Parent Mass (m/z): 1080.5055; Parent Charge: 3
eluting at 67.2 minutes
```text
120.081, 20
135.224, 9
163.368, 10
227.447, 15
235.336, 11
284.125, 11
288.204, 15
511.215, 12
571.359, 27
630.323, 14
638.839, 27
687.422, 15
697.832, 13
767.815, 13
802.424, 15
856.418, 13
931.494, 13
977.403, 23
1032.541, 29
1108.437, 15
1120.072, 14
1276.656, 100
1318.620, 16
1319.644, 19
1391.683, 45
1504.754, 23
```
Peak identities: 1276.656 [y11], 1391.683 [y12], 1032.541 [y9], 638.839 [y11^2], 1504.754 [y13], 977.403 [b9], 120.081 [imm(F)], 687.422 [y6], 802.424 [y14^2], 1108.437 [b10], 288.204 [y2], 630.323 [y11-NH3^2], 931.494 [y8], 284.125 [internal-PDA]
Proposed sequence: GINESDMVMMPDASSAVLDPFTEDATLNIR (90%)
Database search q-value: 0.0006
Precursor neutral mass: 3238.495 Da
Residues whose order the peaks leave open: G1-M9, P11-A16, P20-F21, E23-D24, A25-N28, I29-R30

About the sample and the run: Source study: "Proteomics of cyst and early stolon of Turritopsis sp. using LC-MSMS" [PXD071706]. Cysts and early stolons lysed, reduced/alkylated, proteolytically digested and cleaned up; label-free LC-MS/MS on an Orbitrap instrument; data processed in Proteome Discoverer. The sample: organism: Turritopsis sp; material: early stolon; treatment: mechanical injury. The digest was prepared with trypsin. Fragmentation: HCD; instrument: LTQ Orbitrap.